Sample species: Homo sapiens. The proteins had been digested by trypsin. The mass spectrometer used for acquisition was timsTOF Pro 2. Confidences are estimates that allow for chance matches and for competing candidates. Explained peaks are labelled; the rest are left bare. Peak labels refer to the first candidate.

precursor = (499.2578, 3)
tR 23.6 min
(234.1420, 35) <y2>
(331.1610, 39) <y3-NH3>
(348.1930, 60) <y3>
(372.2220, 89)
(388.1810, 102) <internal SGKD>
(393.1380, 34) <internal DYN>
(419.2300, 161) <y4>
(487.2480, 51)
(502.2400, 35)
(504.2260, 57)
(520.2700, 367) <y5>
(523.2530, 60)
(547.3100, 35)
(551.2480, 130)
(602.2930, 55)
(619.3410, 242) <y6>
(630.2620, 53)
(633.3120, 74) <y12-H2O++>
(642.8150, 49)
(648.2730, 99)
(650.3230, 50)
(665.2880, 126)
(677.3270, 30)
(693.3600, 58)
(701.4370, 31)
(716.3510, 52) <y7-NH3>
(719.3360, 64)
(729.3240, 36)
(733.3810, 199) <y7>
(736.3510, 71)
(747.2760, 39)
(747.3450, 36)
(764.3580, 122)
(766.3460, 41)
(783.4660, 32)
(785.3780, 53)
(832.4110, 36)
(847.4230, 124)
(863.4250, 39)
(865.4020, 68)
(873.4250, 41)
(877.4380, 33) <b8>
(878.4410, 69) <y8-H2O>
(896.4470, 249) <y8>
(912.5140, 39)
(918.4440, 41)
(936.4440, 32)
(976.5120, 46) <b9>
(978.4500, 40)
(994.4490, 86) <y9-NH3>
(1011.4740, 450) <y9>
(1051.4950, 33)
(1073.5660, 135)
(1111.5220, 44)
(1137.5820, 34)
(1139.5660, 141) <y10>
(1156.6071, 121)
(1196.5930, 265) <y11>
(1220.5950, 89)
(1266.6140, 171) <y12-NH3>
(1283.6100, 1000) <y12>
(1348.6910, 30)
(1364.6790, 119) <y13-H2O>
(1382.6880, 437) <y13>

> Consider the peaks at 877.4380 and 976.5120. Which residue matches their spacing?
Taking the difference yields 99.0740, in agreement with valine (V), residue mass 99.0684.

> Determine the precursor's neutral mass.
It is 1494.752 Da, since (m/z − 1.00728) × 3 gives that value.

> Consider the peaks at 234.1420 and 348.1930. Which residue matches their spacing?
The residue mass of asparagine (N) is 114.0429, which matches the gap of 114.0510.

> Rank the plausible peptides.
IVSGKDYNVTANSK
Confidence: firm
Likely interfering peptide: FKM(ox)PEM(ox)SIKPQK (3+, m/z 499.26): 372.2220 is y3 | 1073.5660 is y9 | 1220.5950 is y10 | 1348.6910 is y11